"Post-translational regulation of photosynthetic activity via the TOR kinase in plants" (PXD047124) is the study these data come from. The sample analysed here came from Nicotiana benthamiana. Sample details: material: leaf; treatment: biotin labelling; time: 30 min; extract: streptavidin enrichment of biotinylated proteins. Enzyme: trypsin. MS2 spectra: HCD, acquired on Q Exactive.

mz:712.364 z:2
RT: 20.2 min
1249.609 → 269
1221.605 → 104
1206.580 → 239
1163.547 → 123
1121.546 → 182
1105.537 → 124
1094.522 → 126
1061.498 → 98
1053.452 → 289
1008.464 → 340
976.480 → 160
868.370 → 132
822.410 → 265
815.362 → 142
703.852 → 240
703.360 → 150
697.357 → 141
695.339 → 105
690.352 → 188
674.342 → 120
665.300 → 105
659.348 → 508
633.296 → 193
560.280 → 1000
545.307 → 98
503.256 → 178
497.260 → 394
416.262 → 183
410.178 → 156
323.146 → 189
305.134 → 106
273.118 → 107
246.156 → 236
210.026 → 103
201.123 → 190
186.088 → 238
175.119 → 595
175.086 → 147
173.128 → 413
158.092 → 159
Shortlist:
1. SLTEYREEIQR: very high
Formula: C60H98N18O22
Cleavages seen: 7 of 10
Neutral mass: 1422.713 Da
Ion assignments: [(158.092, "y1-NH3"), (173.128, "a2"), (175.119, "y1"), (201.123, "b2"), (416.262, "y3"), (497.260, "y7²⁺"), (545.307, "y4"), (674.342, "y5"), (703.360, "p-H2O²⁺"), (703.852, "p-NH3²⁺"), (976.480, "y7-NH3"), (1008.464, "b8"), (1105.537, "y8-NH3"), (1121.546, "b9"), (1206.580, "y9-NH3"), (1221.605, "a10"), (1249.609, "b10")]